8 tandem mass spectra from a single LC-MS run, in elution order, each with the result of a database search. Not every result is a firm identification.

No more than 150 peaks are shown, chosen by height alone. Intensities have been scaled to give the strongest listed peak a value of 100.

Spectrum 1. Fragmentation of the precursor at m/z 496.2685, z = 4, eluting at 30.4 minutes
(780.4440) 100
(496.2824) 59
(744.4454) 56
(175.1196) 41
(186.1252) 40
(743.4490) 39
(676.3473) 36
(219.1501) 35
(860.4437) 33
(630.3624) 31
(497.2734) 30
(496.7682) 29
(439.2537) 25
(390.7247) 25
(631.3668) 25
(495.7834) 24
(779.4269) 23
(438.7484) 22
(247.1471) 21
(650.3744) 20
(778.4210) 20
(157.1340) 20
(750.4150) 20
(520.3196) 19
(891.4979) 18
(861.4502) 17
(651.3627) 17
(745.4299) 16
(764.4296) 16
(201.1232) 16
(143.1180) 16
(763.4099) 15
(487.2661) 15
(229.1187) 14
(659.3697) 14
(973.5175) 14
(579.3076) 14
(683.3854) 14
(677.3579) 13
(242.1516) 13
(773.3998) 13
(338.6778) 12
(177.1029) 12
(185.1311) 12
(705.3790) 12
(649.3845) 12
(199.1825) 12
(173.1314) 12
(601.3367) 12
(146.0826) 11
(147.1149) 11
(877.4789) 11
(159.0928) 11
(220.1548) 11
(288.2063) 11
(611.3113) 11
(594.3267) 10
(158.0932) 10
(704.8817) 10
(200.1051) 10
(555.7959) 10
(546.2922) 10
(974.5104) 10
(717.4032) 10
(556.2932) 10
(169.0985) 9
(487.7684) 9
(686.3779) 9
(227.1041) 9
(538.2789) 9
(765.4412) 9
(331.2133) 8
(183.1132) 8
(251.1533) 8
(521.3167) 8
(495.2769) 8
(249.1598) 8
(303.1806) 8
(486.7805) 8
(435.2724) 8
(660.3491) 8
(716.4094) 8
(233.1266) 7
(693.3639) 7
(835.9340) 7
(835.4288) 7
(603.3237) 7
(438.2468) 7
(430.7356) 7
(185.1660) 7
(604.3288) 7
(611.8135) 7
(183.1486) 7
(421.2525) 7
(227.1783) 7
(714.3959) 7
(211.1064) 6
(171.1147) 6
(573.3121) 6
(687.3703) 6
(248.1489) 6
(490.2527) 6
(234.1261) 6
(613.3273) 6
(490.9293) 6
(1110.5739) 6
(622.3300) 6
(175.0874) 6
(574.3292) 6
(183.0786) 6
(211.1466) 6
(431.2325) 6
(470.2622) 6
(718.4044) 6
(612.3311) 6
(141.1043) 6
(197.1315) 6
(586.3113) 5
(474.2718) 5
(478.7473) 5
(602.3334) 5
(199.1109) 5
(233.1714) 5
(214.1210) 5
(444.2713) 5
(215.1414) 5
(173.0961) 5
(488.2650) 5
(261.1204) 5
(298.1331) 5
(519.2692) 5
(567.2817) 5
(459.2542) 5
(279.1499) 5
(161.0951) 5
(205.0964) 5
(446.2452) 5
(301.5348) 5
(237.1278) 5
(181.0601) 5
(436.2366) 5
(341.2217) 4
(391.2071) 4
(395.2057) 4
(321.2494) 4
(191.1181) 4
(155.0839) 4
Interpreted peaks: 175.1196: y1+ | 288.2063: y2+ | 435.2724: y3+ | 686.3779: y5+ | 773.3998: y6+ | 860.4437: y7+ | 973.5175: y8+ | 487.2661: y8++ | 1110.5739: y9+ | 555.7959: y9++ | 704.8817: y12++ | 470.2622: y12+++ | 778.4210: y13++ | 519.2692: y13+++ | 835.4288: y14++ | 185.1311: b2+ | 603.3237: b16+++ | 158.0932: y1-NH3+ | 612.3311: y4-NH3+ | 478.7473: y8-NH3++ | 611.3113: y10-NH3++ | 157.1340: a2+ | 487.7684: y8++ 13C | 556.2932: y9++ 13C | 611.8135: y10-NH3++ 13C | 705.3790: y12++ 13C | 835.9340: y14++ 13C | 861.4502: y7+ 13C
Best match: IAQNFGLQHLSSGH(cam)FLR
Confidence: likely

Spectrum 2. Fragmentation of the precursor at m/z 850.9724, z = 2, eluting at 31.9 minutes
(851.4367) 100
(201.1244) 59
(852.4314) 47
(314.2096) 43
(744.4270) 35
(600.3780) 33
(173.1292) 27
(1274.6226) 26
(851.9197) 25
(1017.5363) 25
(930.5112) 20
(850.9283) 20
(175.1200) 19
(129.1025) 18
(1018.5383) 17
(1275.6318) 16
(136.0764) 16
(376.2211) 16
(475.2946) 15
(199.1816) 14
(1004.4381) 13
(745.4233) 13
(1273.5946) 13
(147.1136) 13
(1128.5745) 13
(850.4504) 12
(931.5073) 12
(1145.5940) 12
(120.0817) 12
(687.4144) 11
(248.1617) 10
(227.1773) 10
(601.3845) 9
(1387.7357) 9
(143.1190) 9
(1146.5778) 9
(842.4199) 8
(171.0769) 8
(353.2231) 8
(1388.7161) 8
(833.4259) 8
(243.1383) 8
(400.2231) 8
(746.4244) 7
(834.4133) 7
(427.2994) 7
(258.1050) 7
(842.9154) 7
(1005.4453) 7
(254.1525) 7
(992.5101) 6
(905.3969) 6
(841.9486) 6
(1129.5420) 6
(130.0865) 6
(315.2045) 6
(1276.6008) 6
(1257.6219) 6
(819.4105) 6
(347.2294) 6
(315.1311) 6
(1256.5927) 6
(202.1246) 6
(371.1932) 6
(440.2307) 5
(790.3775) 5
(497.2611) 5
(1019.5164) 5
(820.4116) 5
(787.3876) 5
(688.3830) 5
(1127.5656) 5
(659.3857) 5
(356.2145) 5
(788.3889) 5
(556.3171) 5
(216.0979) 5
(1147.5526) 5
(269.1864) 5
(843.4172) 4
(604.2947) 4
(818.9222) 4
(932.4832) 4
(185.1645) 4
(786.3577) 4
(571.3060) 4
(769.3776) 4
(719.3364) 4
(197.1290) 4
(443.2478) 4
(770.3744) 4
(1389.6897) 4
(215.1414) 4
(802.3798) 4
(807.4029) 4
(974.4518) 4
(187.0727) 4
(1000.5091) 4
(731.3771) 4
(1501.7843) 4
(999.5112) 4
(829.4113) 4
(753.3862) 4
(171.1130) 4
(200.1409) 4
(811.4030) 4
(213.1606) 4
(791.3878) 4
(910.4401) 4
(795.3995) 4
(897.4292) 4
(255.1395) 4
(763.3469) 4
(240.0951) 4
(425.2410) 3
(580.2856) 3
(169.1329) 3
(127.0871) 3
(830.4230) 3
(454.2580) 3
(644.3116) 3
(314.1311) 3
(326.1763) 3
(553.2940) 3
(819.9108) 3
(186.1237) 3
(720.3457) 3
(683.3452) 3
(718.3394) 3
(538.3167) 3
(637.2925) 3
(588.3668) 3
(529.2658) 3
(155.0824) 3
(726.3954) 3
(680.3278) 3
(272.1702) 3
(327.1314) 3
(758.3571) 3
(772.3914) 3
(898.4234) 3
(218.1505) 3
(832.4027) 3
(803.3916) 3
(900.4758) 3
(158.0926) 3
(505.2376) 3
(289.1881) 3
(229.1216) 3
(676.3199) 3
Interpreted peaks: 147.1136: y1+ | 248.1617: y2+ | 347.2294: y3+ | 600.3780: y5+ | 687.4144: y6+ | 744.4270: y7+ | 930.5112: y8+ | 1017.5363: y9+ | 1145.5940: y10+ | 1274.6226: y11+ | 1387.7357: y12+ | 201.1244: b2+ | 314.2096: b3+ | 427.2994: b4+ | 129.1025: y1-H2O+ | 130.0865: y1-NH3+ | 999.5112: y9-H2O+ | 1000.5091: y9-NH3+ | 1127.5656: y10-H2O+ | 1128.5745: y10-NH3+ | 1257.6219: y11-NH3+ | 538.3167: b5-H2O+ | 173.1292: a2+ | 841.9486: precursor-H2O++ | 185.1645: VI-CO internal | 199.1816: II-CO internal | 213.1606: VI internal | 216.0979: QS internal | 227.1773: II internal | 254.1525: PK(fo) internal | 353.2231: PK(fo)V internal | 371.1932: IEQ internal | 601.3845: y5+ 13C | 931.5073: y8+ 13C | 1018.5383: y9+ 13C | 1275.6318: y11+ 13C
Best match: TVIIEQSWGSPK(fo)VTK
Confidence: probable

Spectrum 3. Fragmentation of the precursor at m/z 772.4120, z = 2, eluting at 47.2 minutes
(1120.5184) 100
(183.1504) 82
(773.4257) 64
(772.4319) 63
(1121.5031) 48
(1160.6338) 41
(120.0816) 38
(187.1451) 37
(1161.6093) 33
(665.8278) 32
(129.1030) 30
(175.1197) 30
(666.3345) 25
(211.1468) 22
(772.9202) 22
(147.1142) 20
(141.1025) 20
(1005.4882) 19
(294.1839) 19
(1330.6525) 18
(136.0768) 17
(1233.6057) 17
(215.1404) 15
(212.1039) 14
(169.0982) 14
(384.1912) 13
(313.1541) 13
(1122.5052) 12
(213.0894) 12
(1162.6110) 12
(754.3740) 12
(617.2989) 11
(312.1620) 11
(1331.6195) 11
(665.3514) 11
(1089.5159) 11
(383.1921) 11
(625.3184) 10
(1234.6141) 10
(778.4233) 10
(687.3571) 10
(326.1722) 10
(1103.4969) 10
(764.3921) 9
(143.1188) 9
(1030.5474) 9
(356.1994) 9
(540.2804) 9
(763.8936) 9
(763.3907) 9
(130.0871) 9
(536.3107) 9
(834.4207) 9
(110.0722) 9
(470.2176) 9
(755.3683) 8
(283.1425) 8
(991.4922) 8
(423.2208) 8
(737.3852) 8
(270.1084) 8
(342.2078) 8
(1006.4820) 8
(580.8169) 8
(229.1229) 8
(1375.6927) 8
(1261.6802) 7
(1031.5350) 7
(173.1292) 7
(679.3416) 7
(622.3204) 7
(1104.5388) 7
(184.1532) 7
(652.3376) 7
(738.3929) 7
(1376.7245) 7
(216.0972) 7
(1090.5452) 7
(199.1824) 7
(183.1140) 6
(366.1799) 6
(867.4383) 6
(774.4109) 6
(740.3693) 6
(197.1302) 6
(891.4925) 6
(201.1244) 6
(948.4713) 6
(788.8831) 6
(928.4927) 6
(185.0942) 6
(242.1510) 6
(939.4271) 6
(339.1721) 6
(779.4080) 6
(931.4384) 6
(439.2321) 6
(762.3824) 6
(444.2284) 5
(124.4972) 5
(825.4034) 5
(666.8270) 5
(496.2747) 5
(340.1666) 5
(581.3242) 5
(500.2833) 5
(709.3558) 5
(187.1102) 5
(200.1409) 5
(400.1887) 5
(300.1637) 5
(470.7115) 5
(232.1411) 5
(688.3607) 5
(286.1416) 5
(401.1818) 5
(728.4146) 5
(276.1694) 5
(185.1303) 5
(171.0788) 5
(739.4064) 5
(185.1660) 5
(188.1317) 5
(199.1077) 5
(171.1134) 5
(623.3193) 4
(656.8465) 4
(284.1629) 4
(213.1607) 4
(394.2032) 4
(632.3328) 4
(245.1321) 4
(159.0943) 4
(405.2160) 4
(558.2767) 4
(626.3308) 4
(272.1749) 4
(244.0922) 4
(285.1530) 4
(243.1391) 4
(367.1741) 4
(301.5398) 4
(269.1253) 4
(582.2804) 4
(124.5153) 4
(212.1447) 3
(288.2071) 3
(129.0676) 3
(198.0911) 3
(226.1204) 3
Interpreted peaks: 147.1142: y1+ | 294.1839: y2+ | 423.2208: y3+ | 536.3107: y4+ | 665.3514: y5+ | 778.4233: y6+ | 1160.6338: y9+ | 580.8169: y9++ | 1261.6802: y10+ | 1375.6927: y11+ | 169.0982: b2+ | 283.1425: b3+ | 384.1912: b4+ | 129.1030: y1-H2O+ | 130.0871: y1-NH3+ | 405.2160: y3-H2O+ | 366.1799: b4-H2O+ | 991.4922: b9-NH3+ | 1233.6057: b11-NH3+ | 141.1025: a2+ | 763.3907: precursor-H2O++ | 313.1541: PNT internal | 383.1921: PD(cam)I internal | 625.3184: PD(cam)ILE internal | 120.0816: imm F | 581.3242: y9++ 13C | 763.8936: precursor-H2O++ 13C | 764.3921: precursor-H2O++ 13C2 | 1234.6141: b11-NH3+ 13C
Best match: APNTPD(cam)ILEIEFK
Confidence: possible
Runners-up: APNTPDILE(cam)IEFK - unlikely

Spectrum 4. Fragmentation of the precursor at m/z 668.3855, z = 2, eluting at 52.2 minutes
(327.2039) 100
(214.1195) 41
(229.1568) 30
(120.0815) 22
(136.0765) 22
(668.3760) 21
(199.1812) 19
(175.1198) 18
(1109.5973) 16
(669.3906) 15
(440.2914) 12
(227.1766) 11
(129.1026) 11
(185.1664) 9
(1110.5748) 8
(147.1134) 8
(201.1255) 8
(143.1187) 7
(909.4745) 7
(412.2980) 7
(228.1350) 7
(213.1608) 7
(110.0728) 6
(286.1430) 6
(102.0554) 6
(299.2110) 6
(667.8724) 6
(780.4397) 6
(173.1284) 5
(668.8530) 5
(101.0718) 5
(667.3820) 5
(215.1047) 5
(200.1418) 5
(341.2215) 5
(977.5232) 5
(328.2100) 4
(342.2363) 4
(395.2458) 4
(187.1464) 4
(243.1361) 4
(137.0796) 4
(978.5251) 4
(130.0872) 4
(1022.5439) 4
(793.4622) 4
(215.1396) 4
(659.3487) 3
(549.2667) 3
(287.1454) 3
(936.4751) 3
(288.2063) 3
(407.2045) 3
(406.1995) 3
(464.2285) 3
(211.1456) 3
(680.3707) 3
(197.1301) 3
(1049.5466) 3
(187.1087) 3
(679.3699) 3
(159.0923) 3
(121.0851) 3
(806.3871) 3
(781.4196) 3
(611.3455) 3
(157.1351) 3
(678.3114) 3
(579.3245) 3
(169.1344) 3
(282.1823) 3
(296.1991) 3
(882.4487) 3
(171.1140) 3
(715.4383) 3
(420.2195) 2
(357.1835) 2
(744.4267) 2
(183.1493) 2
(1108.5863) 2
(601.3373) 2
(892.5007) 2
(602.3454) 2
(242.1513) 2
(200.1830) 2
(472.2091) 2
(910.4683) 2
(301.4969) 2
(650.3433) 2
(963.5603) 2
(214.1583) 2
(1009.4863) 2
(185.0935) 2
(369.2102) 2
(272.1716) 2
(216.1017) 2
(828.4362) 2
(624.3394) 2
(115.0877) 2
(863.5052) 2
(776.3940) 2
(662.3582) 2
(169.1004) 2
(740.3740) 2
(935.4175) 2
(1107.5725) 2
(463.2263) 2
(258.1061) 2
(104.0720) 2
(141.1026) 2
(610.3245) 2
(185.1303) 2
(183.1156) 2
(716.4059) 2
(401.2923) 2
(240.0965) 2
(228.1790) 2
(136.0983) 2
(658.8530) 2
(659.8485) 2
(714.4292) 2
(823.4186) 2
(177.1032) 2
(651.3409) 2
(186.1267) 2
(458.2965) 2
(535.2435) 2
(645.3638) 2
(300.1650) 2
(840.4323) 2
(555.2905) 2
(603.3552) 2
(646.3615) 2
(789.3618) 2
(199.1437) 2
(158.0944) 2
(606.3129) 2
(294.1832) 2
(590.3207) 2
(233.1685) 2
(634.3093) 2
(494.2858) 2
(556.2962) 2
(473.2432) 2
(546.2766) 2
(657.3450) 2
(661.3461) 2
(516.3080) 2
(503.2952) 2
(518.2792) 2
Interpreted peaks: 175.1198: y1+ | 288.2063: y2+ | 401.2923: y3+ | 516.3080: y4+ | 679.3699: y5+ | 780.4397: y6+ | 909.4745: y7+ | 1022.5439: y8+ | 1109.5973: y9+ | 555.2905: y9++ | 227.1766: b2+ | 158.0944: y1-NH3+ | 662.3582: y5-NH3+ | 296.1991: b3-H2O+ | 199.1812: a2+ | 102.0554: imm E | 136.0765: imm Y | 137.0796: imm Y 13C | 200.1830: a2+ 13C | 228.1790: b2+ 13C
Best match: IISLETYN(deam)LLR
Confidence: likely

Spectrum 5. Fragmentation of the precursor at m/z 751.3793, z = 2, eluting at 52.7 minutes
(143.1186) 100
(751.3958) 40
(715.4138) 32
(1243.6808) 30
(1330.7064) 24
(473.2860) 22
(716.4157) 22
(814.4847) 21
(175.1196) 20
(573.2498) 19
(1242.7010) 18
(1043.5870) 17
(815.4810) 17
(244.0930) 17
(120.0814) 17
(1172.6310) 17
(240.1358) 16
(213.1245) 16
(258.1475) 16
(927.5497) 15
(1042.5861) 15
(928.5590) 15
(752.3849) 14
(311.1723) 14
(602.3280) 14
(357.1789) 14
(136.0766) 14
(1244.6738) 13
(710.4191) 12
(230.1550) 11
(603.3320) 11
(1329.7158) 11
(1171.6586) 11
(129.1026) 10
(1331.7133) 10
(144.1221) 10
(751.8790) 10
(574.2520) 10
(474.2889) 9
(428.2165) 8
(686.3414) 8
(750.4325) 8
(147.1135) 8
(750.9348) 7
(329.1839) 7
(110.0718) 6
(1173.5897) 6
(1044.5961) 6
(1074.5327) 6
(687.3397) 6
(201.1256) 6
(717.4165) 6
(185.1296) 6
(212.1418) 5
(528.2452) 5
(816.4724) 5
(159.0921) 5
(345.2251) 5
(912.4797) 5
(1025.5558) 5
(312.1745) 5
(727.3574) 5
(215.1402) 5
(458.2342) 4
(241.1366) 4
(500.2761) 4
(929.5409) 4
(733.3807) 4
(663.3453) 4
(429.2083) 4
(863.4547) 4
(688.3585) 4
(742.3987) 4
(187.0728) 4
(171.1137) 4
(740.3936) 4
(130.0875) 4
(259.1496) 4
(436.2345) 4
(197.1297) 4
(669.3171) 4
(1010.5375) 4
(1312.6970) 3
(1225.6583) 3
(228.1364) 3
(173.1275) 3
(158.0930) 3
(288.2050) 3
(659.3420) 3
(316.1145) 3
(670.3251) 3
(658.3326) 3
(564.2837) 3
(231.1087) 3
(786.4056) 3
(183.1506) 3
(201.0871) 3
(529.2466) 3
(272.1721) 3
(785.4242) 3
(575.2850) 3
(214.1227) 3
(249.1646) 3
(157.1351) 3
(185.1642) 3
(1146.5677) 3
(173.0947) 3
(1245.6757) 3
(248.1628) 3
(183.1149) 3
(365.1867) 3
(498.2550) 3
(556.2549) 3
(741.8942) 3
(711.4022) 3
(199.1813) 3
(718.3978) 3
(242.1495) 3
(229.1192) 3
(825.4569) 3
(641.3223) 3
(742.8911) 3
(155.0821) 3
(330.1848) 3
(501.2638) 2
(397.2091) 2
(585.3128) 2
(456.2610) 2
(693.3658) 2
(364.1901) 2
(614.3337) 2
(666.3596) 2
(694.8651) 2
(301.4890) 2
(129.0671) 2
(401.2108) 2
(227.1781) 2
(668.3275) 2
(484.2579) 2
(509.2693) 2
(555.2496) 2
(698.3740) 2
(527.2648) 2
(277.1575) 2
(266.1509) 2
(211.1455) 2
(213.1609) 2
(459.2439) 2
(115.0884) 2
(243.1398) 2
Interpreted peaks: 147.1135: y1+ | 365.1867: y3+ | 564.2837: y5+ | 1074.5327: y9+ | 187.0728: b2+ | 244.0930: b3+ | 357.1789: b4+ | 428.2165: b5+ | 575.2850: b6+ | 129.1026: y1-H2O+ | 130.0875: y1-NH3+ | 201.1256: y2-NH3+ | 663.3453: y6-CH4SO+ | 1010.5375: y9-CH4SO+ | 329.1839: a4+ | 120.0814: imm F | 136.0766: imm Y | 330.1848: a4+ 13C
Best match: (fo)-SAGLAFSLYQAM(ox)AK
Confidence: possible

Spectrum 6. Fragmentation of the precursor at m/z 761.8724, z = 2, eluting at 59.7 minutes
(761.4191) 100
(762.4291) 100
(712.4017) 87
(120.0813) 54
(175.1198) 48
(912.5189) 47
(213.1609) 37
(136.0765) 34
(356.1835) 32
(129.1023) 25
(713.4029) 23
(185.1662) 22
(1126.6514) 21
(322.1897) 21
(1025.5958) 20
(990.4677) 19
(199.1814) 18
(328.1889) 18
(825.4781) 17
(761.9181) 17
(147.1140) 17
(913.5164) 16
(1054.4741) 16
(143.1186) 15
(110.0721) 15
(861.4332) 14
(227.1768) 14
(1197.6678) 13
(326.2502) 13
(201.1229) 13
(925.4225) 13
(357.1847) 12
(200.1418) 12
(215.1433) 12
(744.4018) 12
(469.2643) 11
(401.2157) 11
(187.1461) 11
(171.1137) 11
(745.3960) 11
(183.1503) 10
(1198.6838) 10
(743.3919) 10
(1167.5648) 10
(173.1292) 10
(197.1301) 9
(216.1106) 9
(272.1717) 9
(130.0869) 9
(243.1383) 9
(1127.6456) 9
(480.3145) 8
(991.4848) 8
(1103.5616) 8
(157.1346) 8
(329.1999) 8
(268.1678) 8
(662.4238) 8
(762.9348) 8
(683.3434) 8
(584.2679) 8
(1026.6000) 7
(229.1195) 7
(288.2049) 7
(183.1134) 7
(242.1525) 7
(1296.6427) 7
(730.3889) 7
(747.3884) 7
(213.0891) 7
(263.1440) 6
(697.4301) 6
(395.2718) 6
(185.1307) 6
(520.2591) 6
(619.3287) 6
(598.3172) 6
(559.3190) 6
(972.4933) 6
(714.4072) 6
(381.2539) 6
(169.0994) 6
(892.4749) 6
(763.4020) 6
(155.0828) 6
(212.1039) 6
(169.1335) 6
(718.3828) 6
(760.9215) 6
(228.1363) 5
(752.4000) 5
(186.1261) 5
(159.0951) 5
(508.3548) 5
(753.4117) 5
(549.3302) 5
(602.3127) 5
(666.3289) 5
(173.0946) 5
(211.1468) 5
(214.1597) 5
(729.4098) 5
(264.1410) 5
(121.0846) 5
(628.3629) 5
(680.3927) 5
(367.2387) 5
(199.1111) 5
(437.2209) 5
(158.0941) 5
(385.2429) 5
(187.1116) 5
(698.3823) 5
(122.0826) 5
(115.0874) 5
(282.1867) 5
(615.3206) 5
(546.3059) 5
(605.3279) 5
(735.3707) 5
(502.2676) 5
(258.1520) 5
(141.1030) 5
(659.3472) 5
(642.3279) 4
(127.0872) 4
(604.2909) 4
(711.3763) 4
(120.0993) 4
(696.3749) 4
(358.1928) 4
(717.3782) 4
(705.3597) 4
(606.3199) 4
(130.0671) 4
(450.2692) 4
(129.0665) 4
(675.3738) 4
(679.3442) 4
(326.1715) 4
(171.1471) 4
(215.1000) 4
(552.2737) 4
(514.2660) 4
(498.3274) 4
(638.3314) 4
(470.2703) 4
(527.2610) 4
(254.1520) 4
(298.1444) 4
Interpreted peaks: 175.1198: y1+ | 322.1897: y2+ | 437.2209: y3+ | 925.4225: y7+ | 1054.4741: y8+ | 1167.5648: y9+ | 584.2679: y9++ | 356.1835: b3+ | 469.2643: b4+ | 598.3172: b5+ | 158.0941: y1-NH3+ | 747.3884: y6-CH4SO+ | 990.4677: y8-CH4SO+ | 1103.5616: y9-CH4SO+ | 215.1000: a2+ | 328.1889: a3+ | 120.0813: imm F | 121.0846: imm F 13C | 357.1847: b3+ 13C | 470.2703: b4+ 13C
Best match: (fo)-VDIIENQVM(ox)DFR
Confidence: probable

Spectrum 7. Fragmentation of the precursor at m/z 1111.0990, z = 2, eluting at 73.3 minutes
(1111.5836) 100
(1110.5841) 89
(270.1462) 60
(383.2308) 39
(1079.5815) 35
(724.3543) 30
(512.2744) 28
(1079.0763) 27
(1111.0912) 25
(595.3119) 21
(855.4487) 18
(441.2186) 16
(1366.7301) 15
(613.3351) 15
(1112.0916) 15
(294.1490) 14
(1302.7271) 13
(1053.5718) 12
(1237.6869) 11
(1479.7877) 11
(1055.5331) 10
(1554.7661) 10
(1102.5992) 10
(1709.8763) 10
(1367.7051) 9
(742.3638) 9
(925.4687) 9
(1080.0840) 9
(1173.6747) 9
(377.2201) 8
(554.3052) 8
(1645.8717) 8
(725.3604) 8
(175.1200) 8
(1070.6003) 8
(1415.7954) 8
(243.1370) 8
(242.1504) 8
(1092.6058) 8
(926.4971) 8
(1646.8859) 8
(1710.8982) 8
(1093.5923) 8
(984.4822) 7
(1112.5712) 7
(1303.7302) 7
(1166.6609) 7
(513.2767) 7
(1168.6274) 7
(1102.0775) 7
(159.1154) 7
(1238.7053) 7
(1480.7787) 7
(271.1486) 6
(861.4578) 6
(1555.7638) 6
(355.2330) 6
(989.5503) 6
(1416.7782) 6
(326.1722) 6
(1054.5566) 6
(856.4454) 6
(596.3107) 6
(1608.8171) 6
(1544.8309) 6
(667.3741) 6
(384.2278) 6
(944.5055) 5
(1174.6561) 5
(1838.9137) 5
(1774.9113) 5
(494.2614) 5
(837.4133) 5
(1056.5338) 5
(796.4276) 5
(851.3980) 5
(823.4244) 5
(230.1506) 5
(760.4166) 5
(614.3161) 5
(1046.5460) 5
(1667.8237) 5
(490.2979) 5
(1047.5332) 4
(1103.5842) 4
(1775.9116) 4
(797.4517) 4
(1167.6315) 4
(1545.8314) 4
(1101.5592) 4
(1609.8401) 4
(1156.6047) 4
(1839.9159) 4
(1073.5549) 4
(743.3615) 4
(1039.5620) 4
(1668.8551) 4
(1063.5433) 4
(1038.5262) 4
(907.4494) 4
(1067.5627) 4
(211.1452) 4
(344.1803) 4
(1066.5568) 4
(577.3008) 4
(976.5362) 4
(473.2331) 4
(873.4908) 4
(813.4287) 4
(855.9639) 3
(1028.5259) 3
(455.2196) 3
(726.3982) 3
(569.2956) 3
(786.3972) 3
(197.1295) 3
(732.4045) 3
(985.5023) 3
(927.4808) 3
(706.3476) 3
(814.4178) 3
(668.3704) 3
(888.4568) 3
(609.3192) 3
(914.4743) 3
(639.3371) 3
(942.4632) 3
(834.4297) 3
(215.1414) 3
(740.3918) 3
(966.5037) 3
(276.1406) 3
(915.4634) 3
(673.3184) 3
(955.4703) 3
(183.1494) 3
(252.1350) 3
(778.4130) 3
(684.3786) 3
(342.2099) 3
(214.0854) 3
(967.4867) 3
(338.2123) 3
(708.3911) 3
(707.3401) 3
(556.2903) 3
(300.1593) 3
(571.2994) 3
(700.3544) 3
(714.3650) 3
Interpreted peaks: 294.1490: y2+ | 441.2186: y3+ | 554.3052: y4+ | 667.3741: y5+ | 796.4276: y6+ | 925.4687: y7+ | 1053.5718: y8+ | 1166.6609: y9+ | 1237.6869: y10+ | 1366.7301: y11+ | 1479.7877: y12+ | 1709.8763: y14+ | 1838.9137: y15+ | 976.5362: y16++ | 270.1462: b2+ | 383.2308: b3+ | 512.2744: b4+ | 742.3638: b6+ | 855.4487: b7+ | 984.4822: b8+ | 1055.5331: b9+ | 1168.6274: b10+ | 1554.7661: b13+ | 834.4297: b14++ | 230.1506: y2-CH4SO+ | 276.1406: y2-H2O+ | 377.2201: y3-CH4SO+ | 778.4130: y6-H2O+ | 907.4494: y7-H2O+ | 1302.7271: y11-CH4SO+ | 252.1350: b2-H2O+ | 494.2614: b4-H2O+ | 595.3119: b5-H2O+ | 724.3543: b6-H2O+ | 242.1504: a2+ | 355.2330: a3+ | 714.3650: a6+ | 1102.0775: precursor-H2O++ | 1111.0912: precursor++ | 215.1414: LE-CO internal | 243.1370: LE internal | 326.1722: LET-H2O internal | 344.1803: LET internal | 271.1486: b2+ 13C | 513.2767: b4+ 13C | 596.3107: b5-H2O+ 13C | 725.3604: b6-H2O+ 13C | 743.3615: b6+ 13C | 856.4454: b7+ 13C | 1056.5338: b9+ 13C | 1303.7302: y11-CH4SO+ 13C | 1480.7787: y12+ 13C | 1555.7638: b13+ 13C | 1839.9159: y15+ 13C
Best match: (fo)-LQLETEIEALKEELLFM(ox)K
Confidence: probable

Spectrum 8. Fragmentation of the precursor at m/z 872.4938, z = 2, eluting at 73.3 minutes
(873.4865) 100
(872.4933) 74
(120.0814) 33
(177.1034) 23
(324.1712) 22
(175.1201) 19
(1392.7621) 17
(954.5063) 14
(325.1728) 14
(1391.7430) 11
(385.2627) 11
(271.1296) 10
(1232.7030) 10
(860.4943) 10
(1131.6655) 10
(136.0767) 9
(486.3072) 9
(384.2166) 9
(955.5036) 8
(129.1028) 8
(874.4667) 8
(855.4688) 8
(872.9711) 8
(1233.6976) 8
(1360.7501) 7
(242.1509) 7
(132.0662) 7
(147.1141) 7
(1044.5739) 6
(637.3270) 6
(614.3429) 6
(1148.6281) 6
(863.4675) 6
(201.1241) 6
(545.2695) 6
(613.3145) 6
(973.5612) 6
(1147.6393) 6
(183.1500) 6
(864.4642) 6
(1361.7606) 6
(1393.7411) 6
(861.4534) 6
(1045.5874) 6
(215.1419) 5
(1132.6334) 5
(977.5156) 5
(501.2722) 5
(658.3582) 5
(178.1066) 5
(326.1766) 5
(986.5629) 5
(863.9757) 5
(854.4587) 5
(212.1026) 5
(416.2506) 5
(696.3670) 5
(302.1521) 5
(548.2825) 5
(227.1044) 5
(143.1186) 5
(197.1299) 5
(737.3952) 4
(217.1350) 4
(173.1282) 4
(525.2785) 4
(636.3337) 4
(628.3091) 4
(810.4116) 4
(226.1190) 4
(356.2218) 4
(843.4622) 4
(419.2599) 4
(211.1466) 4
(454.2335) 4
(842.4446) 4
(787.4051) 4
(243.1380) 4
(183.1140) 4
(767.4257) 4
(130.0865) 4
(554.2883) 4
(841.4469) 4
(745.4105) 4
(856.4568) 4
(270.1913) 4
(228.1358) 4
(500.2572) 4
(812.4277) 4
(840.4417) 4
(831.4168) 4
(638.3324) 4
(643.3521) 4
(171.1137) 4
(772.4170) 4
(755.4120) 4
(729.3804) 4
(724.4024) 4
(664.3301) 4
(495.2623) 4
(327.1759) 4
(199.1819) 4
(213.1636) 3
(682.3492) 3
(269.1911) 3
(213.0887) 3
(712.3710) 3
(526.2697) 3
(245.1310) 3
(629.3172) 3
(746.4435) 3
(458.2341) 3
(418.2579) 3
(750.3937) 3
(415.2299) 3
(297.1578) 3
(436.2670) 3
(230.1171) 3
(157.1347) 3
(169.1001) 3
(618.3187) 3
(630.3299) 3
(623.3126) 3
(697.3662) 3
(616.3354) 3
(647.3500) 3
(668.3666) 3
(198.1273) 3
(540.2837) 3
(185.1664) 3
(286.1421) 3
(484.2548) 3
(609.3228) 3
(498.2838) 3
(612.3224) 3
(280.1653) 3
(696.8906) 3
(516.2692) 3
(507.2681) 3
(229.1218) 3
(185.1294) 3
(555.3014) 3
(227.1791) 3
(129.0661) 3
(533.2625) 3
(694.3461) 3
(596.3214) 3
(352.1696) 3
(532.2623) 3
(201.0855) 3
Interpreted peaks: 175.1201: y1+ | 385.2627: y3+ | 486.3072: y4+ | 746.4435: y6+ | 860.4943: y7+ | 1131.6655: y10+ | 1232.7030: y11+ | 1360.7501: y12+ | 271.1296: b2+ | 384.2166: b3+ | 613.3145: b5+ | 270.1913: y2-H2O+ | 843.4622: y7-NH3+ | 682.3492: b6-H2O+ | 243.1380: a2+ | 356.2218: a3+ | 863.4675: precursor-H2O++ | 872.4933: precursor++ | 120.0814: imm F | 863.9757: precursor-H2O++ 13C | 1233.6976: y11+ 13C | 1361.7606: y12+ 13C
Best match: (fo)-ELIQTSALNFLTPLR
Confidence: probable

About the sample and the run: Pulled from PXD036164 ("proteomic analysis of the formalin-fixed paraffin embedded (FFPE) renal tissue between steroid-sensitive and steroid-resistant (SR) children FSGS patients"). Sample source (organism): Homo sapiens. The sample: material: kidney biopsy, formalin-fixed paraffin-embedded; clinical group: focal segmental glomerulosclerosis (children). Digestion protease: trypsin. Acquisition details: instrument Q Exactive HF, fragmentation HCD.